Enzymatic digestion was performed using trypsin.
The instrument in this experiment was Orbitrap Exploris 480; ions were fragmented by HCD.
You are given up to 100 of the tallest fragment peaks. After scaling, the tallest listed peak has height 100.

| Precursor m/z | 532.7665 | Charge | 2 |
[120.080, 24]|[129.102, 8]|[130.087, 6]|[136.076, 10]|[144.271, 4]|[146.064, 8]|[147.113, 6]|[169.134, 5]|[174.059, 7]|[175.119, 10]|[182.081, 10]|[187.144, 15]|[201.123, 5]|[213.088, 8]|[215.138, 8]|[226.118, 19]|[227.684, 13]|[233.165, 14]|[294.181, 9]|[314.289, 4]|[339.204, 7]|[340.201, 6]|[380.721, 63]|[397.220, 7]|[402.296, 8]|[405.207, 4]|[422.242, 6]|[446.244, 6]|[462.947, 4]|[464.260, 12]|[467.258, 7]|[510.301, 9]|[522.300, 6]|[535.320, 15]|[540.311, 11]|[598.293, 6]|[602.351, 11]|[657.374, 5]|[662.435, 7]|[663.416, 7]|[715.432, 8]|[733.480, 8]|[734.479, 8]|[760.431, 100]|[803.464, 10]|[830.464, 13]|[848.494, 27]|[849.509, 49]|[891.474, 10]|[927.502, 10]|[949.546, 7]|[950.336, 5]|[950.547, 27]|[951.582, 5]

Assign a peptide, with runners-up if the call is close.
[Acetyl]-MMPQLQFK
How sure: firm

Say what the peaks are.
147.11 [y(1)+], 294.18 [y(2)+], 422.24 [y(3)+], 535.32 [y(4)+], 760.43 [y(6)+], 380.72 [y(6)++], 891.47 [y(7)+], 446.24 [y(7)++], 174.06 [b(1)+], 129.10 [y(1)-H2O+], 130.09 [y(1)-NH3+], 405.21 [y(3)-NH3+], 146.06 [a(1)+], 339.20 [internal PQL], 467.26 [internal PQLQ], 120.08 [immonium F]

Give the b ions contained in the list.
b1.

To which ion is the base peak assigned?
That peak, m/z 760.431, is y(6)+: the last 6 residues (PQLQFK), charge 1+.

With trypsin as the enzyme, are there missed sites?
The peptide contains none.